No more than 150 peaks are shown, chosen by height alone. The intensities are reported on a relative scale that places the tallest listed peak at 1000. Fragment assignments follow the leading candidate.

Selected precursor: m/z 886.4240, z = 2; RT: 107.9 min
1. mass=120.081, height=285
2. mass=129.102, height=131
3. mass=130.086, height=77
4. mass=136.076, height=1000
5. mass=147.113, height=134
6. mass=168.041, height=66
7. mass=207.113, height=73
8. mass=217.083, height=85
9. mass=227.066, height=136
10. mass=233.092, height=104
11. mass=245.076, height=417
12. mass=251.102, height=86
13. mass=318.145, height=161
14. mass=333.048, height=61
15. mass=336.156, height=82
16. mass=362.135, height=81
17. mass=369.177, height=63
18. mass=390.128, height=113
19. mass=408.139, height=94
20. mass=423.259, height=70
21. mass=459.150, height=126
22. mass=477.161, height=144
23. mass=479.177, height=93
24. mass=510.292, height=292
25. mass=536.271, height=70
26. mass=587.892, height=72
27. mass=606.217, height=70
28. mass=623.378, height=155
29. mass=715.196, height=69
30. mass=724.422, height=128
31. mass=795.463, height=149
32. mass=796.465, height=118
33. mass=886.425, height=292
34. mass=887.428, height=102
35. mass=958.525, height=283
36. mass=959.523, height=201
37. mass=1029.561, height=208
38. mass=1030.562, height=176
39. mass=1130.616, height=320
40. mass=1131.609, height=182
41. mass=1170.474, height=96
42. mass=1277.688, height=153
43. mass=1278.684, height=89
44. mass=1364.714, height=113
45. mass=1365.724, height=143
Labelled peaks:
- 147.113: y1 +K
- 423.259: y3 +YL
- 510.292: y4 +S
- 623.378: y5 +I
- 724.422: y6 +T
- 795.463: y7 +A
- 958.525: y8 +Y
- 1029.561: y9 +A
- 1130.616: y10 +T
- 1277.688: y11 +F
- 1364.714: y12 +S
- 245.076: b2 +ED
- 408.139: b3 +Y
- 129.102: y1-H2O
- 130.086: y1-NH3
- 227.066: b2-H2O
- 390.128: b3-H2O
- 477.161: b4-H2O
- 217.083: a2
- 886.425: prec^2+
- 233.092: internal YS-H2O
- 251.102: internal YS
- 318.145: internal SFT-H2O
- 336.156: internal SFT
- 120.081: immonium F
- 136.076: immonium Y
- 796.465: y7 iso1
- 959.523: y8 iso1
- 1030.562: y9 iso1
- 1278.684: y11 iso1
- 1365.724: y12 iso1
Assignment: EDYSFTAYATISYLK
Confidence: very high, 99%
Close rivals: none found
Modified residues: none; Monoisotopic mass: 1770.8352 Da; Explained intensity: 83%; Bonds covered: 12 of 14; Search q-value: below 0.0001; From protein: ATP-dependent DNA helicase Q1 (RECQL, P46063); Location: 557-571; Neutral mass: 1770.833 Da; Residues the ladder does not order: E1-D2, Y13-L14

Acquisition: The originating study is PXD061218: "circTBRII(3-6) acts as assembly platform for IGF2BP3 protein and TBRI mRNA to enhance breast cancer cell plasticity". Sample: Homo sapiens. The enzyme used for digestion was trypsin. Spectra from Orbitrap Exploris 480, fragmentation method HCD.